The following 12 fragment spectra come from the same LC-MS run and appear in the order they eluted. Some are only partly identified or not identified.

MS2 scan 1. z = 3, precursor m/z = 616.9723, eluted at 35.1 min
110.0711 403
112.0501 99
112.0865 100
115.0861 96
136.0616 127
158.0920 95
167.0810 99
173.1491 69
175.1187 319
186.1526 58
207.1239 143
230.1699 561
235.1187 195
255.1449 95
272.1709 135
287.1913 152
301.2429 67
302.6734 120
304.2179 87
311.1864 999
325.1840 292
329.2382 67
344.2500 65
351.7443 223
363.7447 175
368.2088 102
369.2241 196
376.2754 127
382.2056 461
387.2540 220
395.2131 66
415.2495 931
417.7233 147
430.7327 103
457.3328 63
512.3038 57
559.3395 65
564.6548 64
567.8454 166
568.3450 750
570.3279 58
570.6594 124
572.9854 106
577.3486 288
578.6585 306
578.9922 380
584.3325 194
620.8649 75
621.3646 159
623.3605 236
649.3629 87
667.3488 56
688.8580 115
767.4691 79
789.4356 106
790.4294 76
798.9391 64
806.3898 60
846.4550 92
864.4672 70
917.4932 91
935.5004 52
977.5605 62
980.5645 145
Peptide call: [TMT6plex]-GQPHNAAGPS[Phospho]PHTLR
Probability: 99%
Molecular formula: C73[13C]4H123N25[15N]O25P | Matched intensity: 40% | Bond coverage: 8 of 14 | Order taken from the database: A7-S10, P11-L14
What each peak is:
175.1187 y1
623.3605 y5
287.1913 b1
415.2495 b2
512.3038 b3
649.3629 b4
325.1840 b4²⁺
382.2056 b5²⁺
417.7233 b6²⁺
158.0920 y1-NH3
255.1449 y4-NH3²⁺
789.4356 y7-H3PO4
846.4550 y8-H3PO4
917.4932 y9-H3PO4
387.2540 a2
621.3646 a4
110.0711 H immonium
112.0865 R-NH3 immonium
230.1699 cleaved tag

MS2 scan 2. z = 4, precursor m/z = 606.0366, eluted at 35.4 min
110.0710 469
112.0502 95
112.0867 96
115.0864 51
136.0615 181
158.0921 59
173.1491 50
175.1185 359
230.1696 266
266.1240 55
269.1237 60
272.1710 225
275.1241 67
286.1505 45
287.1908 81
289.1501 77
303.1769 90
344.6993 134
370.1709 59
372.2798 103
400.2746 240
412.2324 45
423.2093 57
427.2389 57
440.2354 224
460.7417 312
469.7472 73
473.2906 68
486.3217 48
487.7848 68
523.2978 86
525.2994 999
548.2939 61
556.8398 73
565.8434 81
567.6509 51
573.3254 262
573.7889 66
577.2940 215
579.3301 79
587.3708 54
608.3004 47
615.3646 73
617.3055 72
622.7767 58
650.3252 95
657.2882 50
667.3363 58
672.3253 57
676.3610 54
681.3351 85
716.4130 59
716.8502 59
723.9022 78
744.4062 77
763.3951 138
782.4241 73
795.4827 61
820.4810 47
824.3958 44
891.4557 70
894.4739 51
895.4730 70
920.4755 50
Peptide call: [TMT6plex]-TSNRYS[Phospho]PESQAQSVHHQR
Probability: 95%
Molecular formula: C94[13C]4H155N33[15N]O36P | Matched intensity: 43% | Bond coverage: 9 of 17 | Order taken from the database: T1-R4, Y5-E8, S9-A11
What each peak is:
175.1185 y1
303.1769 y2
440.2354 y3
577.2940 y4
289.1501 y4²⁺
676.3610 y5
763.3951 y6
891.4557 y7
344.6993 b4²⁺
622.7767 b8²⁺
158.0921 y1-NH3
286.1505 y2-NH3
423.2093 y3-NH3
920.4755 b6-H3PO4
460.7417 b6-H3PO4²⁺
573.7889 b8-H3PO4²⁺
617.3055 b9-H3PO4²⁺
657.2882 b9-H2O²⁺
681.3351 b10-H3PO4²⁺
716.8502 b11-H3PO4²⁺
824.3958 b13-H3PO4²⁺
110.0710 H immonium
112.0867 R-NH3 immonium
230.1696 cleaved tag

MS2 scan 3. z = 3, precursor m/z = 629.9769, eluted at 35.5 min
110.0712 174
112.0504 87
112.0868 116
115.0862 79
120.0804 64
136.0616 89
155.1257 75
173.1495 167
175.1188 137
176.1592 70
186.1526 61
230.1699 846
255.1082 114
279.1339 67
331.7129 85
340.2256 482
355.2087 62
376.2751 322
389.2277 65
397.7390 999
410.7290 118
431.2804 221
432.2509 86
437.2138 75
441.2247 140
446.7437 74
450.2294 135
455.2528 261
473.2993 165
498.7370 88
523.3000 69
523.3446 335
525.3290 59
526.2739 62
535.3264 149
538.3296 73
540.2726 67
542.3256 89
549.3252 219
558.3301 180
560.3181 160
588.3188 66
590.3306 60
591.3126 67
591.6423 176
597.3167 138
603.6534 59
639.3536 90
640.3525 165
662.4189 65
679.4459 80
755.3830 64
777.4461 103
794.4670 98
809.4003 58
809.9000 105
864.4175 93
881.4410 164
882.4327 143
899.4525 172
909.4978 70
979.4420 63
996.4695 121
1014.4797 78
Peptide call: [TMT6plex]-SRSHS[Phospho]DN[Deamidated]DRFK[TMT6plex]
Probability: 70%
What each peak is:
376.2751 y1
523.3446 y2
679.4459 y3
340.2256 y3²⁺
794.4670 y4
397.7390 y4²⁺
909.4978 y5
455.2528 y5²⁺
473.2993 b2
662.4189 y3-NH3
331.7129 y3-NH3²⁺
777.4461 y4-NH3
389.2277 y4-NH3²⁺
446.7437 y5-NH3²⁺
542.3256 b3-H2O
881.4410 b6-H3PO4
441.2247 b6-H3PO4²⁺
996.4695 b7-H3PO4
498.7370 b7-H3PO4²⁺
597.3167 p-H3PO4³⁺
110.0712 H immonium
112.0868 R-NH3 immonium
120.0804 F immonium
230.1699 cleaved tag

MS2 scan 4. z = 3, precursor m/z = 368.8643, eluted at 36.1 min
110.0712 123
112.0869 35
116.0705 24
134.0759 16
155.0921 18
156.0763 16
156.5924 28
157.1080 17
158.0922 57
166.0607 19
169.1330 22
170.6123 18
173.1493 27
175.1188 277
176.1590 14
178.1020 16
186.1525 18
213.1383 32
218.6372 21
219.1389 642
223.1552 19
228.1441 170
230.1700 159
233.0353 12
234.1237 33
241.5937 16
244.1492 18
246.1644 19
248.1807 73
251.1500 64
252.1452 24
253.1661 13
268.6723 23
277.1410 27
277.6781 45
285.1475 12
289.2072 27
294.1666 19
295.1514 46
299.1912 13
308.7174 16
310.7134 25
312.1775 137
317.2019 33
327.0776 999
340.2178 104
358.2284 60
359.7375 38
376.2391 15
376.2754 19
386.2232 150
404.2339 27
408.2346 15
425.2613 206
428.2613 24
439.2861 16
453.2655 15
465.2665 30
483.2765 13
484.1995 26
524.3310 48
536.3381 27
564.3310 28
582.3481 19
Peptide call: [TMT6plex]-SS[Phospho]PVLHR
Probability: 95%
Molecular formula: C42[13C]4H79N13[15N]O15P | Matched intensity: 33% | Bond coverage: 6 of 6 | Order taken from the database: none
What each peak is:
175.1188 y1
312.1775 y2
156.5924 y2²⁺
425.2613 y3
524.3310 y4
317.2019 b1
484.1995 b2
157.1080 y1-H2O
158.0922 y1-NH3
294.1666 y2-H2O
295.1514 y2-NH3
408.2346 y3-NH3
386.2232 b2-H3PO4
483.2765 b3-H3PO4
582.3481 b4-H3PO4
289.2072 a1
110.0712 H immonium
112.0869 R-NH3 immonium
230.1700 cleaved tag

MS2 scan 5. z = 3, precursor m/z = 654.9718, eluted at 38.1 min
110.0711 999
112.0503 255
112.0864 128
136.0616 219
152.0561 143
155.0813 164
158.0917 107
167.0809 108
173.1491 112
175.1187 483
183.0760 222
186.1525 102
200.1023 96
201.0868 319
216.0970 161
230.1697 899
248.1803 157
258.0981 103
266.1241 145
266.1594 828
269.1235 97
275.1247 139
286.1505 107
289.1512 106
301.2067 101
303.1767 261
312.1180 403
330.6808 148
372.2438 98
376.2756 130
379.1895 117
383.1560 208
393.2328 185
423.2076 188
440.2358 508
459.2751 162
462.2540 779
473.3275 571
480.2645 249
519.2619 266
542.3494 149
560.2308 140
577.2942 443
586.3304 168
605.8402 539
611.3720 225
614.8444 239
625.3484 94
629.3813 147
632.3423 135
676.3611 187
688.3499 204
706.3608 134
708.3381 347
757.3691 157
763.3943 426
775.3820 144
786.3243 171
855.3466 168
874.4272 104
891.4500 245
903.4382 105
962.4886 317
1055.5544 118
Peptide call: [TMT6plex]-YS[Phospho]PESQAQSVHHQR
Probability: 98%
Molecular formula: C77[13C]4H125N25[15N]O29P | Matched intensity: 51% | Bond coverage: 11 of 13 | Order taken from the database: P3-E4, S5-Q6
What each peak is:
175.1187 y1
303.1767 y2
440.2358 y3
577.2942 y4
289.1512 y4²⁺
676.3611 y5
763.3943 y6
891.4500 y7
962.4886 y8
393.2328 b1
560.2308 b2
786.3243 b4
158.0917 y1-NH3
286.1505 y2-NH3
423.2076 y3-NH3
874.4272 y7-NH3
462.2540 b2-H3PO4
688.3499 b4-H3PO4
775.3820 b5-H3PO4
855.3466 b5-H2O
903.4382 b6-H3PO4
200.1023 internal-QA
216.0970 internal-SQ
266.1241 internal-HQ
275.1247 internal-HH
110.0711 H immonium
112.0864 R-NH3 immonium
230.1697 cleaved tag

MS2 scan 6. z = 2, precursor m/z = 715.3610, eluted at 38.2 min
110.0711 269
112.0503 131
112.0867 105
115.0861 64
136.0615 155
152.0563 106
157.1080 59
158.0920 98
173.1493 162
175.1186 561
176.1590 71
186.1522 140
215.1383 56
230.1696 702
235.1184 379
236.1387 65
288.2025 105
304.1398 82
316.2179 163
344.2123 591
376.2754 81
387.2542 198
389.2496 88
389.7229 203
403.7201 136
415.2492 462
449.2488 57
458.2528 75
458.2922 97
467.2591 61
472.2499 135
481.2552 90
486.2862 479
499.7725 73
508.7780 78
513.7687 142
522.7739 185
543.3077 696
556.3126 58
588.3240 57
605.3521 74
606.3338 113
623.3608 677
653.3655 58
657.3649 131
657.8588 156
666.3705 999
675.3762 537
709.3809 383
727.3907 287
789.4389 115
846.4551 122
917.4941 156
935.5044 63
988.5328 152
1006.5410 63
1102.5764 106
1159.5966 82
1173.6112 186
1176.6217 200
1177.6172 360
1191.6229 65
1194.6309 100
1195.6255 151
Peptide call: [TMT6plex]-NAAGPS[Phospho]PHTLR
Probability: 99%
Molecular formula: C55[13C]4H98N18[15N]O20P | Matched intensity: 64% | Bond coverage: 8 of 10 | Order taken from the database: P5-S6, P7-H8
What each peak is:
175.1186 y1
288.2025 y2
389.2496 y3
623.3608 y5
344.2123 b1
415.2492 b2
486.2862 b3
543.3077 b4
157.1080 y1-H2O
158.0920 y1-NH3
605.3521 y5-H2O
606.3338 y5-NH3
789.4389 y7-H3PO4
846.4551 y8-H3PO4
917.4941 y9-H3PO4
988.5328 y10-H3PO4
709.3809 b6-H3PO4
472.2499 b8-H3PO4²⁺
522.7739 b9-H3PO4²⁺
316.2179 a1
387.2542 a2
458.2922 a3
666.3705 p-H3PO4²⁺
215.1383 internal-TL
235.1184 internal-PH
449.2488 internal-PHTL
110.0711 H immonium
112.0867 R-NH3 immonium
230.1696 cleaved tag

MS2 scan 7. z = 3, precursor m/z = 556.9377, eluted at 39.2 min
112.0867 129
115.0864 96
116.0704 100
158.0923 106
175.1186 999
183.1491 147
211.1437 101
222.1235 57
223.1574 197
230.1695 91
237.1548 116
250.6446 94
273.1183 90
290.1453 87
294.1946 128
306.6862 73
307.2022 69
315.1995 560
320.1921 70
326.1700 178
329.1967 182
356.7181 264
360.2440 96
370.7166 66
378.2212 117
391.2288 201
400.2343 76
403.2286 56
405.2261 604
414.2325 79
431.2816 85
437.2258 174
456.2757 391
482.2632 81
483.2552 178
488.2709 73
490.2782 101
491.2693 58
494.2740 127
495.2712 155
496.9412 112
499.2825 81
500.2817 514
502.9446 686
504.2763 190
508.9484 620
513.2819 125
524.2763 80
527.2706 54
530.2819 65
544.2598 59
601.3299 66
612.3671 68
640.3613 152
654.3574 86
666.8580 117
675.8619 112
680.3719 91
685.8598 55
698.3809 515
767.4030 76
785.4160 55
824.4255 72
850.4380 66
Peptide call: [TMT6plex]-SRPSM[Oxidation]S[Phospho]PTPLDR
Probability: 80%
Competing matches: [TMT6plex]-SRPS[Phospho]M[Oxidation]SPTPLDR [20%]
Same sequence; the site is what is uncertain.
What each peak is for the leading candidate:
175.1186 y1
290.1453 y2
403.2286 y3
500.2817 y4
250.6446 y4²⁺
601.3299 y5
698.3809 y6
237.1548 b2²⁺
329.1967 b4²⁺
158.0923 y1-NH3
273.1183 y2-NH3
483.2552 y4-NH3
680.3719 y6-H2O
767.4030 y7-H3PO4
456.2757 b2-NH3
640.3613 b4-NH3
320.1921 b4-H2O²⁺
437.2258 b6-H3PO4²⁺
524.2763 p-H3PO4³⁺
326.1700 internal-PLD
112.0867 R-NH3 immonium
230.1695 cleaved tag

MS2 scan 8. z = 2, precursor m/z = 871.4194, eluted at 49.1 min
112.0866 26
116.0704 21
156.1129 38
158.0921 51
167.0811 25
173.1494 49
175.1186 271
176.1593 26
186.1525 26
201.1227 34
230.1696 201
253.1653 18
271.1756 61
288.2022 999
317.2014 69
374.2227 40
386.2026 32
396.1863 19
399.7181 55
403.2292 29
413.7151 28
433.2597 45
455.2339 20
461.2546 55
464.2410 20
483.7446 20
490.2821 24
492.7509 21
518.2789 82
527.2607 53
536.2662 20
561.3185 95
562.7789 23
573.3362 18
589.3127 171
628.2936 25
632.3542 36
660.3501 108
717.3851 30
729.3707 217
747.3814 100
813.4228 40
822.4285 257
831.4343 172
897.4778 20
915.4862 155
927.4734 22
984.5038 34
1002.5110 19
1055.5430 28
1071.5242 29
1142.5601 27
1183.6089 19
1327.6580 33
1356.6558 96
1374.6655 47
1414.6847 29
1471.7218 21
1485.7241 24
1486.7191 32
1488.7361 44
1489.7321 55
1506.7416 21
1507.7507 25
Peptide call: [TMT6plex]-SGSGAAS[Phospho]PTGSAVDIR
Probability: 95%
Molecular formula: C65[13C]4H118N20[15N]O29P | Matched intensity: 73% | Bond coverage: 12 of 15 | Order taken from the database: P8-T9, G10-S11, A12-V13
What each peak is:
175.1186 y1
288.2022 y2
403.2292 y3
573.3362 y5
717.3851 y7
915.4862 y9
317.2014 b1
374.2227 b2
461.2546 b3
518.2789 b4
589.3127 b5
660.3501 b6
158.0921 y1-NH3
271.1756 y2-NH3
386.2026 y3-NH3
897.4778 y9-H2O
1055.5430 y11-H3PO4
1183.6089 y13-H3PO4
1327.6580 y15-H3PO4
729.3707 b7-H3PO4
927.4734 b9-H3PO4
1071.5242 b11-H3PO4
1142.5601 b12-H3PO4
1356.6558 b14-H3PO4
433.2597 a3
490.2821 a4
561.3185 a5
632.3542 a6
822.4285 p-H3PO4²⁺
112.0866 R-NH3 immonium
230.1696 cleaved tag

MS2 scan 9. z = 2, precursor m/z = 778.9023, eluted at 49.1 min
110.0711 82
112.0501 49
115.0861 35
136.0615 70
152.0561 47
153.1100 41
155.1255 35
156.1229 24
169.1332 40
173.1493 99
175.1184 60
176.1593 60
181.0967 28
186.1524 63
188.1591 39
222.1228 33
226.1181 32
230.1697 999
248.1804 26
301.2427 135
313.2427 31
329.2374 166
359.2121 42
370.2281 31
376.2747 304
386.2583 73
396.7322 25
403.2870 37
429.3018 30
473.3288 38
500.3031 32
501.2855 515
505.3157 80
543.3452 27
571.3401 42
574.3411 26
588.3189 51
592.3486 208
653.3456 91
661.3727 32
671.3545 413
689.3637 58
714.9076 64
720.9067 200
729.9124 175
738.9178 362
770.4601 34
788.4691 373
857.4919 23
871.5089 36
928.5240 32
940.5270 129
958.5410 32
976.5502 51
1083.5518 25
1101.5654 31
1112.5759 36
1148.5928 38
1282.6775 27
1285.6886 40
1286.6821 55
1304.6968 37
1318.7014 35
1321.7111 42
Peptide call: [TMT6plex]-VGDST[Phospho]PVSEK[TMT6plex]
Probability: 99%
Molecular formula: C58[13C]8H112N13[15N]2O25P | Matched intensity: 59% | Bond coverage: 8 of 9 | Order taken from the database: P6-V7
What each peak is:
376.2747 y1
505.3157 y2
592.3486 y3
788.4691 y5
329.2374 b1
386.2583 b2
501.2855 b3
588.3189 b4
574.3411 y3-H2O
770.4601 y5-H2O
871.5089 y6-H3PO4
958.5410 y7-H3PO4
671.3545 b5-H3PO4
1083.5518 b9-H3PO4
301.2427 a1
729.9124 p-H3PO4²⁺
230.1697 cleaved tag

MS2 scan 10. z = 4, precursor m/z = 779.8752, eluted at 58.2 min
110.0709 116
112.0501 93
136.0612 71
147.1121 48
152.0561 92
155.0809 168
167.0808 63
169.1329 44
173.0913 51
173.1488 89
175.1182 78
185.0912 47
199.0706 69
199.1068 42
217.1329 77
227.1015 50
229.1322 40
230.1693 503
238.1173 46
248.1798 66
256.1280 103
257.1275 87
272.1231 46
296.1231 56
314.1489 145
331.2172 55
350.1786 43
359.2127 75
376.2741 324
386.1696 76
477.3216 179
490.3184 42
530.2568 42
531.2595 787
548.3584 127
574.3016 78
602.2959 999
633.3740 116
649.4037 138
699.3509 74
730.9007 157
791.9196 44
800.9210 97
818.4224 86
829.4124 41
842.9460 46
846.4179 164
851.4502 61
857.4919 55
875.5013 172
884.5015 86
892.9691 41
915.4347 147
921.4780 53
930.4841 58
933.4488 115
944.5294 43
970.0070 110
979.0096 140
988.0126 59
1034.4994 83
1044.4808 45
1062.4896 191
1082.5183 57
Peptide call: [TMT6plex]-EGDAPFSEPGTTSTQRPSS[Phospho]PETATK[TMT6plex]
Probability: 75%
Competing matches: [TMT6plex]-EGDAPFSEPGTTSTQRPS[Phospho]SPETATK[TMT6plex] [10%]; [TMT6plex]-EGDAPFSEPGTTS[Phospho]TQRPSSPETATK[TMT6plex] [5%]
Same sequence; the site is what is uncertain.
What each peak is for the leading candidate:
376.2741 y1
477.3216 y2
548.3584 y3
649.4037 y4
875.5013 y6
359.2127 b1
531.2595 b3
602.2959 b4
699.3509 b5
846.4179 b6
933.4488 b7
1062.4896 b8
857.4919 y6-H2O
944.5294 y7-H3PO4
800.9210 y13-H3PO4²⁺
851.4502 y14-H3PO4²⁺
930.4841 y16-H3PO4²⁺
979.0096 y17-H3PO4²⁺
915.4347 b7-H2O
1044.4808 b8-H2O
331.2172 a1
574.3016 a4
818.4224 a6
1034.4994 a8
155.0809 internal-PG
167.0808 internal-PS-H2O
173.0913 internal-TA
185.0912 internal-PS
199.1068 internal-EP-CO
227.1015 internal-EP
238.1173 internal-PGT-H2O
256.1280 internal-PGT
230.1693 cleaved tag

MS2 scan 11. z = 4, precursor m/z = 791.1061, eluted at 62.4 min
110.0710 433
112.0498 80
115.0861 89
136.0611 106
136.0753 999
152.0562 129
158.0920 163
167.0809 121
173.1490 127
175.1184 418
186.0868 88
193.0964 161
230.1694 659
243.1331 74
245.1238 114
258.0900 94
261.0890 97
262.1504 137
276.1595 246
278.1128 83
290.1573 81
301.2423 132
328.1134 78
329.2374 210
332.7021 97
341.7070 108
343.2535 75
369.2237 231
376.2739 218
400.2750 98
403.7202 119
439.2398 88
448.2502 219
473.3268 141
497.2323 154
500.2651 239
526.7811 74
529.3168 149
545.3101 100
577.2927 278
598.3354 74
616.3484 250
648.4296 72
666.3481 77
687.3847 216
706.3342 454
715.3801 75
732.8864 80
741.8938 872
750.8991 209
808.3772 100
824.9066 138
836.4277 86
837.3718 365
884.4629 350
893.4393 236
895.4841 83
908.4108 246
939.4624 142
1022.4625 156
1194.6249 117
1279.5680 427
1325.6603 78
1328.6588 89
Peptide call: [TMT6plex]-VAESAQS[Phospho]PAAAHTTDTAGYNAMEESVSR as its M+1 isotope
Probability: 99%
Molecular formula: C124[13C]4H204N36[15N]O52PS | Matched intensity: 56% | Bond coverage: 13 of 27 | Order taken from the database: Q6-Y19, S25-V26
What each peak is:
175.1184 y1
262.1504 y2
448.2502 y4
577.2927 y5
706.3342 y6
837.3718 y7
908.4108 y8
1022.4625 y9
329.2374 b1
400.2750 b2
529.3168 b3
616.3484 b4
687.3847 b5
158.0920 y1-NH3
245.1238 y2-NH3
598.3354 b4-H2O
884.4629 b7-H3PO4
1194.6249 b11-H3PO4
666.3481 b12-H3PO4²⁺
824.9066 b15-H3PO4²⁺
939.4624 b18-H3PO4²⁺
301.2423 a1
186.0868 internal-NA
261.0890 internal-ME
278.1128 internal-YN
110.0710 H immonium
136.0753 Y immonium
230.1694 cleaved tag

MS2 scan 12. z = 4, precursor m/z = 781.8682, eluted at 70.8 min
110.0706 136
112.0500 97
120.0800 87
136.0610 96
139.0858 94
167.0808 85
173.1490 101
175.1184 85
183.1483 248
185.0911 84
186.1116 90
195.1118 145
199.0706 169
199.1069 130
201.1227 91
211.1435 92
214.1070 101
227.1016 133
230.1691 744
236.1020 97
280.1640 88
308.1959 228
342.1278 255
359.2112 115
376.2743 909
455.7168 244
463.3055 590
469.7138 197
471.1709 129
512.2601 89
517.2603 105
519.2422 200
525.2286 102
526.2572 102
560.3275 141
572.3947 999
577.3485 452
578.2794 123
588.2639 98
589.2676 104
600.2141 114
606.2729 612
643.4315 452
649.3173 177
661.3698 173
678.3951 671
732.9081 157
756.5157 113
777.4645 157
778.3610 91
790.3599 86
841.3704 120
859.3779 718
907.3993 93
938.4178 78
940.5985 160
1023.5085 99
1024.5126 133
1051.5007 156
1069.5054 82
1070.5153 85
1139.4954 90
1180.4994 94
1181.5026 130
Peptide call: [TMT6plex]-EC[Carbamidomethyl]SPSS[Phospho]PLPPLPEDEEGSEVTNSK[TMT6plex] as its M+1 isotope
Probability: 85%
Molecular formula: C123[13C]8H210N29[15N]2O52PS | Matched intensity: 53% | Bond coverage: 9 of 23 | Order taken from the database: P4-S5, S6-E19
What each peak is:
376.2743 y1
463.3055 y2
577.3485 y3
678.3951 y4
777.4645 y5
359.2112 b1
519.2422 b2
606.2729 b3
790.3599 b5
560.3275 y3-NH3
661.3698 y4-NH3
588.2639 b3-H2O
859.3779 b6-H3PO4
1069.5054 b8-H3PO4
578.2794 a3
308.1959 internal-PLP
342.1278 internal-PED
471.1709 internal-PEDE
600.2141 internal-PEDEE
649.3173 internal-PPLPED
230.1691 cleaved tag
589.2676 b3-H2O 13C
1070.5153 b8-H3PO4 13C

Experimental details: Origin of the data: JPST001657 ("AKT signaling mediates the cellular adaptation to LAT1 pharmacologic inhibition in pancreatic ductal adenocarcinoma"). The sample comes from Homo sapiens. Enzyme used for proteolysis: trypsin. Note that the instrument was Q Exactive.